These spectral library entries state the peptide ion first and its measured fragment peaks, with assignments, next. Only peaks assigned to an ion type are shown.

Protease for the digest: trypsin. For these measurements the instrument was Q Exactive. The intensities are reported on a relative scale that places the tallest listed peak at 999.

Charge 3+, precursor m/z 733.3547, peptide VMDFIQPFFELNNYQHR
101.071 = 128 Q immonium
104.053 = 192 M immonium
110.072 = 122 H immonium
120.081 = 845 F immonium
136.076 = 82 Y immonium
175.119 = 323 y1
203.121 = 999 a2
217.134 = 295 int PF-CO
231.116 = 234 b2
233.165 = 180 int FI-CO
235.108 = 374 int DF-CO
242.150 = 132 int IQ
245.128 = 243 int PF
247.075 = 195 int MD
261.160 = 71 int FI
263.103 = 431 int DF
312.178 = 130 y2
346.143 = 358 b3
376.187 = 180 int DFI
392.197 = 73 int PFF
394.143 = 146 int MDF
440.237 = 97 y3
521.240 = 92 int PFFE
603.300 = 85 y4
717.343 = 77 y5
787.879 = 136 y12-H2O++
788.377 = 194 y12-NH3++
831.386 = 211 y6
944.470 = 224 y7
984.475 = 103 y15++
1073.511 = 159 y8
1220.581 = 121 y9
1464.702 = 361 y11
Conf.: 99%

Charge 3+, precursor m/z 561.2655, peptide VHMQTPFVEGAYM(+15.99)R
120.081 = 283 F immonium
136.076 = 288 Y immonium
175.119 = 336 y1
229.118 = 100 int VE
237.135 = 214 b2
278.631 = 115 y4++
322.154 = 206 y2
338.665 = 133 b6-H2O++
347.670 = 162 b6++
368.175 = 163 b3
397.166 = 100 int HMQ
421.219 = 181 y3-CH4SO
485.218 = 257 y3
492.255 = 153 y4-CH4SO
496.234 = 191 b4
549.279 = 799 y5-CH4SO
569.284 = 115 a5
579.270 = 600 b5-H2O
597.281 = 764 b5
613.276 = 897 y5
678.321 = 999 y6-CH4SO
742.319 = 848 y6
777.390 = 300 y7-CH4SO
813.407 = 105 a7
823.392 = 103 b7-H2O
841.400 = 970 b7
940.472 = 181 b8
Conf.: 99%

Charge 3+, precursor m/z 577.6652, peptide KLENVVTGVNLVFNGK
129.102 = 189 y1-H2O
186.124 = 74 y2-H2O
200.139 = 234 int NL-CO
204.134 = 227 y2
214.119 = 88 int NV
228.134 = 150 int NL
271.140 = 84 int GVN
301.150 = 173 y3-NH3
318.177 = 389 y3
327.202 = 156 int VNL
343.161 = 81 int ENV
383.726 = 160 b7-H2O++
392.732 = 88 b7++
412.237 = 131 b8-H2O++
448.219 = 179 y4-NH3
465.245 = 995 y4
468.245 = 149 b4-NH3
485.272 = 201 b4
556.346 = 143 a5
564.314 = 999 y5
567.313 = 230 b5-NH3
584.340 = 977 b5
655.414 = 74 a6
677.398 = 366 y6
683.409 = 313 b6
774.415 = 121 y7-NH3
784.457 = 110 b7
791.441 = 568 y7
823.468 = 97 b8-H2O
841.478 = 621 b8
940.547 = 214 b9
947.532 = 110 y9
1031.553 = 101 y10-NH3
1048.579 = 164 y10
1054.590 = 251 b10
Conf.: 99%

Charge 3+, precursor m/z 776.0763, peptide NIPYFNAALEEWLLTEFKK
102.055 = 51 E immonium
120.081 = 187 F immonium
129.102 = 167 y1-H2O
136.076 = 125 Y immonium
159.092 = 227 W immonium
200.139 = 999 a2
228.134 = 144 b2
233.128 = 331 int PY-CO
261.123 = 178 int PY
262.119 = 48 int FN
276.171 = 75 int FK
316.130 = 40 int EW
333.156 = 40 int FNA
408.191 = 47 int PYF
422.275 = 61 y3
522.234 = 56 int PYFN
551.319 = 47 y4
593.271 = 62 int PYFNA
652.367 = 70 y5
664.310 = 63 int PYFNAA
700.366 = 64 y17+++
765.450 = 103 y6
878.535 = 42 y7
879.533 = 44 y7 13C
919.988 = 60 y15++
1050.045 = 294 y17++
1064.612 = 56 y8
1435.780 = 39 y11
Conf.: 99%